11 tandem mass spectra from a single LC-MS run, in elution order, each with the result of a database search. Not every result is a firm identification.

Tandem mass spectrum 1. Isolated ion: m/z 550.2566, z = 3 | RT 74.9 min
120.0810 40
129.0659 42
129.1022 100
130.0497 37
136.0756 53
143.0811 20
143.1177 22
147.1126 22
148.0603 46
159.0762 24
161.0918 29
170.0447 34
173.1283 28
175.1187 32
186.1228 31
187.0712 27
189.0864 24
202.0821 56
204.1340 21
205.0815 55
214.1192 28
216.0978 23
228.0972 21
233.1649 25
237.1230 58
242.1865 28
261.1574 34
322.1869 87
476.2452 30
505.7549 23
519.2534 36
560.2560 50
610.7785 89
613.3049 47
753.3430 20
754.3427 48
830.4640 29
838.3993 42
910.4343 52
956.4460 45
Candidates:
  GASNVTYDDIH(+57.02)NTGK: speculative, 35%
  GASNVTYDDIHNTGK(+57.02): speculative, 5%
The peaks do not settle the modification site.
Measured neutral mass: 1647.748 Da
Interpreted peaks (best match): b(2) = 129.0659, y(1)-H2O = 129.1022, imm(Y) = 136.0756, y(1) = 147.1126, y(2)-H2O = 186.1228, y(2) = 204.1340, b(3) = 216.0978, y(9)++ = 560.2560, y(10)++ = 610.7785, y(5) = 613.3049, y(8) = 956.4460

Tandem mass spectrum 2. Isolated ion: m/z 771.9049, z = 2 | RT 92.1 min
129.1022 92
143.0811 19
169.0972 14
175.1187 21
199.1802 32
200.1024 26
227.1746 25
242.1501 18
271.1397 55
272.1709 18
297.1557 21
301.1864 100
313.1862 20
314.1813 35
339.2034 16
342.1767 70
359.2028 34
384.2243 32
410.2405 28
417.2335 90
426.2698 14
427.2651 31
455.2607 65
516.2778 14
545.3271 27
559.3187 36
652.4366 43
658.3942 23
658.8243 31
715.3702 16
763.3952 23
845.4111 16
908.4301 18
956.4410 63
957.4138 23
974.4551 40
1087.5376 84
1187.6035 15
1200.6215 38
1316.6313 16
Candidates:
  LLEDDNK(+57.02)VTVSPR: speculative, 25%
  LLEDD(+57.02)NKVTVSPR: speculative, 10%
  LLED(+57.02)DNKVTVSPR: speculative, 5%
The peaks do not settle the modification site.
Measured neutral mass: 1541.795 Da
Interpreted peaks (best match): y(1) = 175.1187, a(2) = 199.1802, b(2) = 227.1746, y(2) = 272.1709, y(3)-NH3 = 342.1767, y(3) = 359.2028, y(5) = 559.3187, y(11)++ = 658.8243, y(12)++ = 715.3702, p-NH3++ = 763.3952, y(10) = 1187.6035, y(11) = 1316.6313

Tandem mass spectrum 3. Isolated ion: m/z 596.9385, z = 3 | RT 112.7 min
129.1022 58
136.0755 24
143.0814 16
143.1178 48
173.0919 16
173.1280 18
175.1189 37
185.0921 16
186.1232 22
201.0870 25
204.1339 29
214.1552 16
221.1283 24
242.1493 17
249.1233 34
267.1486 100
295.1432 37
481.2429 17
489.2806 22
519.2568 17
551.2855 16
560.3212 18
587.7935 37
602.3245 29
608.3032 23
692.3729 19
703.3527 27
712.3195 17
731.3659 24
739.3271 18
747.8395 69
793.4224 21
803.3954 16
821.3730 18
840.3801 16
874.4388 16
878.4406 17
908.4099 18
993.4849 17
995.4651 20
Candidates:
  FFAEEEKNDAGFAEK(+57.02): tentative, 50%
  FFAEEEKNDAGFAE(+57.02)K: speculative, 20%
The peaks do not settle the modification site.
Measured neutral mass: 1787.794 Da
Interpreted peaks (best match): y(1)-H2O = 186.1232, y(1) = 204.1339, a(2) = 267.1486, b(2) = 295.1432, y(4) = 551.2855, y(5) = 608.3032, y(12)++ = 712.3195, y(13)-NH3++ = 739.3271, y(13)++ = 747.8395, y(14)++ = 821.3730, y(8) = 908.4099

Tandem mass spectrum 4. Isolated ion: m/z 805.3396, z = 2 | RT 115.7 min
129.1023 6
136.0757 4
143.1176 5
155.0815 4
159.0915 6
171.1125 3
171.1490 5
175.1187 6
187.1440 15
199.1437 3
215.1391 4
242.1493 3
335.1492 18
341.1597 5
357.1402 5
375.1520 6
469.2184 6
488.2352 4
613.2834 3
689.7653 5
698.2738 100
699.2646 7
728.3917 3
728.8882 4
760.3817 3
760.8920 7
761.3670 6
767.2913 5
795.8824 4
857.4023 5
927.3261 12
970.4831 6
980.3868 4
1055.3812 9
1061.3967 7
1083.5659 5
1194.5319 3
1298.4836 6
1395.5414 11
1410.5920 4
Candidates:
  TLPGWQC(+57.02)STEDC(+57.02)R: firm, 99%
Theoretical neutral mass: 1608.6661 Da
Error: -0.9 ppm
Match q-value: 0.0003
Measured neutral mass: 1608.665 Da
Interpreted peaks: int PG = 155.0815, imm(W) = 159.0915, y(1) = 175.1187, a(2) = 187.1440, b(2) = 215.1391, y(2) = 335.1492, int PGW = 341.1597, y(6)-H2O++ = 375.1520, int PGWQ = 469.2184, y(11)-NH3++ = 689.7653, y(11)++ = 698.2738, y(6) = 767.2913, y(7) = 927.3261, y(8) = 1055.3812, y(10) = 1298.4836, y(11) = 1395.5414

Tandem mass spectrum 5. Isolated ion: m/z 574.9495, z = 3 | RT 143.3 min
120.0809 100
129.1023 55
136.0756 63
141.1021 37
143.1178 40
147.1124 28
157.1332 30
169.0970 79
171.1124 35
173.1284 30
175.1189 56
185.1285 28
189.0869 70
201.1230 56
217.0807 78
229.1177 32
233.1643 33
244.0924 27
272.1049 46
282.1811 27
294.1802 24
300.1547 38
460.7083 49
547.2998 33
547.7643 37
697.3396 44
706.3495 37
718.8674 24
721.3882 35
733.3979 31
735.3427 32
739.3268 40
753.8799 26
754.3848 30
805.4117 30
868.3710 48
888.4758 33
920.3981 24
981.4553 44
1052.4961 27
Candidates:
  SEIDALAAM(+15.99)VSDSNKR: good, 90%
Theoretical neutral mass: 1721.8254 Da
Error: +0.7 ppm
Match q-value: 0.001
Measured neutral mass: 1721.827 Da
Interpreted peaks: y(1) = 175.1189, a(2) = 189.0869, b(2) = 217.0807, int IDA = 300.1547, y(10)++ = 547.7643, y(13)++ = 697.3396, y(6) = 706.3495, y(14)++ = 753.8799, y(14)++ 13C = 754.3848, y(7) = 805.4117

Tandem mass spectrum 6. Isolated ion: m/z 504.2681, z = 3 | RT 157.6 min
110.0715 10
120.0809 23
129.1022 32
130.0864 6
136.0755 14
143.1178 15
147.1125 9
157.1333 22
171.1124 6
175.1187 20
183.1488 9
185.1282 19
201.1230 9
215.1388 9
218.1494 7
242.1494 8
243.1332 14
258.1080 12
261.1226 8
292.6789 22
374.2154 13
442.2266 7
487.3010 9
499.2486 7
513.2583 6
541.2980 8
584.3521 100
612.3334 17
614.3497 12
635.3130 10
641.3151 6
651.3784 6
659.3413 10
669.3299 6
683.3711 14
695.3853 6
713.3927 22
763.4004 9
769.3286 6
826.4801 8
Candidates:
  IQVGDKMAGRHGNK: speculative, 20%
  (+57.02)-VVHFEIDPAEIGK: speculative, 20%
  VVH(+57.02)FEIDPAEIGK: speculative, 15%
Measured neutral mass: 1509.782 Da
Interpreted peaks (best match): imm(H) = 110.0715, y(1)-H2O = 129.1022, y(1)-NH3 = 130.0864, y(1) = 147.1125, b(2) = 242.1494, b(9)-NH3++ = 442.2266, b(5) = 513.2583

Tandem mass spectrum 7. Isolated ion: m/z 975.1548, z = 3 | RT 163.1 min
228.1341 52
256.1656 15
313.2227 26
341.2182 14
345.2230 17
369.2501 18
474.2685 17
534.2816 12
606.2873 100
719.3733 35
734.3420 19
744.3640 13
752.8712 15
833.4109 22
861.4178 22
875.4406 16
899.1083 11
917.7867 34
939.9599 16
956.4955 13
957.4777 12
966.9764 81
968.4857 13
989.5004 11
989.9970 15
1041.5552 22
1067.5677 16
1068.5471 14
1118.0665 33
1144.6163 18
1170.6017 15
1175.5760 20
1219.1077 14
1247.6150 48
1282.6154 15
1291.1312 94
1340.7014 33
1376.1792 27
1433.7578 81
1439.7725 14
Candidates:
  AVGLSGSDGSLVEARPWGDGSHGLVGDVAR at M+2: good, 90%
Theoretical neutral mass: 2920.4427 Da
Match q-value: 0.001
Measured neutral mass: 2922.443 Da (M+2 peak)
Interpreted peaks: b(3) = 228.1341, a(4) = 313.2227, b(4) = 341.2182, y(3) = 345.2230, y(11)++ = 534.2816, b(9) = 744.3640, y(15)-H2O++ = 752.8712, b(17)-NH3++ = 833.4109, b(18)-H2O++ = 861.4178, y(17)++ = 875.4406, y(28)+++ = 917.7867, y(18)++ = 939.9599, p-H2O+++ = 968.4857, y(19)++ = 989.5004, y(19)++ 13C = 989.9970, y(11) = 1067.5677, y(22)++ = 1118.0665, y(23)++ = 1175.5760, y(24)++ = 1219.1077, y(25)++ = 1247.6150, y(26)-NH3++ = 1282.6154, y(26)++ = 1291.1312, y(28)++ = 1376.1792

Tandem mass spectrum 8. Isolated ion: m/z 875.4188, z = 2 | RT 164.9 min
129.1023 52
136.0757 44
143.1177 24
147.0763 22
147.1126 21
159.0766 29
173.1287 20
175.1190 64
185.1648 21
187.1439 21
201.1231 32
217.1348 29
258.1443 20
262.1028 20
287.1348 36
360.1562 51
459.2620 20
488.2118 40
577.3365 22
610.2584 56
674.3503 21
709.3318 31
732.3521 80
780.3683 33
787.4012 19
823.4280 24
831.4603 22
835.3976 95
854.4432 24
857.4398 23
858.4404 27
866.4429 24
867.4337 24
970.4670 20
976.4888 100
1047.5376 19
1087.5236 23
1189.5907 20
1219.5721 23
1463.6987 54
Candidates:
  TGQPFDQPVAVGYSHF: good, 90%
Theoretical neutral mass: 1748.8158 Da
Error: +4.1 ppm
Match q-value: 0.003
Measured neutral mass: 1748.823 Da
Interpreted peaks: imm(Y) = 136.0757, b(2) = 159.0766, b(3) = 287.1348, int PFD = 360.1562, int QPFD = 488.2118, y(5) = 610.2584, y(6) = 709.3318, y(13)++ = 732.3521, y(7) = 780.3683, b(9) = 970.4670, y(9) = 976.4888, y(10)-NH3 = 1087.5236, y(11) = 1219.5721, y(13) = 1463.6987

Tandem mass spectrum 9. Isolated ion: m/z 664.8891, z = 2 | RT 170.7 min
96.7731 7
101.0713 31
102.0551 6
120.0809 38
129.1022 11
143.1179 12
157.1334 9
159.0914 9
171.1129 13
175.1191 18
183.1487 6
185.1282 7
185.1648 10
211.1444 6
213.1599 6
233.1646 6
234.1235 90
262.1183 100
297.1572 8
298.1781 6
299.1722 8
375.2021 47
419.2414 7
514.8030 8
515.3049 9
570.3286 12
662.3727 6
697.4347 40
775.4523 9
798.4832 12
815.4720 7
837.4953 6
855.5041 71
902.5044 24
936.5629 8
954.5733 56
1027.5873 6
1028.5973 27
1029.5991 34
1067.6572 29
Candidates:
  (+57.02)-GFIVGTPLALQR: fair, 70%
Measured neutral mass: 1327.764 Da
Interpreted peaks: imm(Q) = 101.0713, imm(F) = 120.0809, int LA-CO = 157.1334, y(1) = 175.1191, int PL-CO = 183.1487, int LA = 185.1282, int IV-CO = 185.1648, int PL = 211.1444, int IV = 213.1599, a(2) = 234.1235, b(2) = 262.1183, b(3) = 375.2021, y(6) = 697.4347, y(7) = 798.4832, y(8)-H2O = 837.4953, y(8) = 855.5041, y(9)-H2O = 936.5629, y(9) = 954.5733, y(10) = 1067.6572

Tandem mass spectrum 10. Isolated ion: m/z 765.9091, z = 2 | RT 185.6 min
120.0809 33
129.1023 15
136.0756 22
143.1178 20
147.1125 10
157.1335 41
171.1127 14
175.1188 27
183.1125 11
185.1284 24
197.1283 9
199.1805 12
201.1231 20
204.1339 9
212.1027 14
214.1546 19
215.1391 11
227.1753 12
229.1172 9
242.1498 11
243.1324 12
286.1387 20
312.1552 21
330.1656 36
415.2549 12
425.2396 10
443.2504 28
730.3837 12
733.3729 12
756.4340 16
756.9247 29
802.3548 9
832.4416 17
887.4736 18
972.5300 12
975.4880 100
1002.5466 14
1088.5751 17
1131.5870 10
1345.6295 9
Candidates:
  AVDLEAVVLDETQK at M+1: firm, 99%
Theoretical neutral mass: 1528.7985 Da
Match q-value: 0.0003
Measured neutral mass: 1529.804 Da (M+1 peak)
Interpreted peaks: y(1)-H2O = 129.1023, a(2) = 143.1178, y(1) = 147.1125, b(2) = 171.1127, b(3) = 286.1387, y(6) = 733.3729, y(7) = 832.4416, y(9) = 1002.5466, y(10) = 1131.5870

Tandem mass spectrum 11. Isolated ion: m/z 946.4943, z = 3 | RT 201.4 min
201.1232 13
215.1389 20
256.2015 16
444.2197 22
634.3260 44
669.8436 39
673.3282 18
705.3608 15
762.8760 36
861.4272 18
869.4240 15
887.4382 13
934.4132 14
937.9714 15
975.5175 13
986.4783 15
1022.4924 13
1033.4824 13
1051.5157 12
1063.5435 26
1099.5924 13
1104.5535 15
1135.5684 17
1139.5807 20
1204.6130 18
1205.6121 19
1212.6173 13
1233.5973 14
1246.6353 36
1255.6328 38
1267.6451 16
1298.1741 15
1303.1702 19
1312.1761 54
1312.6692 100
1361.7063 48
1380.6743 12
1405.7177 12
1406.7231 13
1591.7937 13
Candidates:
  LLQVAH(+57.02)QYEQAADVFAQRPEASLVP: speculative, 20%
  LLQVAHQYE(+57.02)QAADVFAQRPEASLVP: speculative, 5%
The peaks do not settle the modification site.
Measured neutral mass: 2836.461 Da
Interpreted peaks (best match): int SL = 201.1232, y(2) = 215.1389, b(10)++ = 634.3260, b(11)++ = 669.8436, b(12)++ = 705.3608, b(13)++ = 762.8760, y(19)-NH3++ = 1051.5157, b(18)++ = 1063.5435, b(9) = 1139.5807, y(22)-NH3++ = 1233.5973, b(22)++ = 1255.6328, b(10) = 1267.6451, b(23)-H2O++ = 1303.1702, b(23)++ = 1312.1761, b(23)++ 13C = 1312.6692, b(24)++ = 1361.7063

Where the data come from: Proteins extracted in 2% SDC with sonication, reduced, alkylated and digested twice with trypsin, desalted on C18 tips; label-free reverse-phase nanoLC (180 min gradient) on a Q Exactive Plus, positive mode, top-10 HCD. Sample conditions: organism: Synechococcus; treatment: cyanophage infection. The digesting enzyme was trypsin. Peptide fragmentation: HCD.